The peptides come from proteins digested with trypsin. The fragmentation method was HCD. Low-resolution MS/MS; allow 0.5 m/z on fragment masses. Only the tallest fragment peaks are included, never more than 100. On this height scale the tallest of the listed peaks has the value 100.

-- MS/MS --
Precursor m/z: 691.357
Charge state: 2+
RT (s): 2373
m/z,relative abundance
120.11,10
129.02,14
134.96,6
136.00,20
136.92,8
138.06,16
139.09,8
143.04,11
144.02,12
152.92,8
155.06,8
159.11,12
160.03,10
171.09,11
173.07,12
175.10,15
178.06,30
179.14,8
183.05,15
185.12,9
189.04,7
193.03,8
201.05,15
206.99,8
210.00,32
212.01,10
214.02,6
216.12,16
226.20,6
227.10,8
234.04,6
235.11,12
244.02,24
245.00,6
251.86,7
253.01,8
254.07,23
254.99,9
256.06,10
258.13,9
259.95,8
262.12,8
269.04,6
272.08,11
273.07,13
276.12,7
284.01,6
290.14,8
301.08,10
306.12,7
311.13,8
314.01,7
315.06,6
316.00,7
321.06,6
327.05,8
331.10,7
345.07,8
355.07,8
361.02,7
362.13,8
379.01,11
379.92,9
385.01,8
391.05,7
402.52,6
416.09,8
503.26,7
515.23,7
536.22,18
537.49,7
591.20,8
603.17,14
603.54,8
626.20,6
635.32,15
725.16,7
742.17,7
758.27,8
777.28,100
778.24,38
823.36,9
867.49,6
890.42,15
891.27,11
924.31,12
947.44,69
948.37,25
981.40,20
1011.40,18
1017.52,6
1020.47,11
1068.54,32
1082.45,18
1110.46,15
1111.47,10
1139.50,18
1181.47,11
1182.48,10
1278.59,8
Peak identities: y1 175.10, y3 331.10, y7 603.17, y9 777.28, y10 890.42, y11 947.44, y12 1110.46, y13 1181.47, y13^2 591.20, b2 201.05, b3 272.08, y2-H2O 214.02, b2-H2O 183.05, b3-H2O 254.07, a2 173.07, a3 244.02, Y immonium 136.00, y9 iso1 778.24, y10 iso1 891.27, y11 iso1 948.37, y12 iso1 1111.47, y13 iso1 1182.48
Peptide call: LSAYGISSGSGAVGR
Match probability: 0.99
PTMs: none; Elemental formula: C58H96N18O21; Bonds covered: 8 of 14; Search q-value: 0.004; Measured neutral mass: 1380.699 Da; Peptide ends: one end was not made by the enzyme